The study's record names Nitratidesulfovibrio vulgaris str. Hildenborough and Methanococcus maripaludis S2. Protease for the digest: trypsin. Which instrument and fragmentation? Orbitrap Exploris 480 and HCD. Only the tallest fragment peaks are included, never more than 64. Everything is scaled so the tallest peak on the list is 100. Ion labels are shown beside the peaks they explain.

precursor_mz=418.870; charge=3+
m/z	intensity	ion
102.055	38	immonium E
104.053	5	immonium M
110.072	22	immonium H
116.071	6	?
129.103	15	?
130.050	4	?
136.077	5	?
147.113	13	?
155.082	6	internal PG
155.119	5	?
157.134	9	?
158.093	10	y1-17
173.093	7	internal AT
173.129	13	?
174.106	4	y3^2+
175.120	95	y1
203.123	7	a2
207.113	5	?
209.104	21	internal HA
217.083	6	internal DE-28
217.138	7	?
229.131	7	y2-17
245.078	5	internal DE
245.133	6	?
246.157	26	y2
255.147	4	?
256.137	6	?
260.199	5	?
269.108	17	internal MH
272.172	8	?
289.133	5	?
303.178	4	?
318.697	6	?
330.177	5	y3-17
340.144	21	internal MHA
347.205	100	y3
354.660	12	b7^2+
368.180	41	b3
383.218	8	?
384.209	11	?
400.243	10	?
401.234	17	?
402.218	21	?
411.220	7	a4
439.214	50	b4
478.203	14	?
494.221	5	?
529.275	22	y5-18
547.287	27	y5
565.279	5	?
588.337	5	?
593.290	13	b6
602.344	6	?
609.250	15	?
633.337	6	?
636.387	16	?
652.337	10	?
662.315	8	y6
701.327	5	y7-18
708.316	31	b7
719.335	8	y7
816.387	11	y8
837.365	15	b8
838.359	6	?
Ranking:
* VMHAPGDEATAR: 99%
Mods: none
Matched intensity: 70%
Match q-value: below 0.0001
Protein match: Glycosyltransferase (DVU_1891, Q72AU9)
Protein's organism: Nitratidesulfovibrio vulgaris
Residues whose order the peaks leave open: V1-H3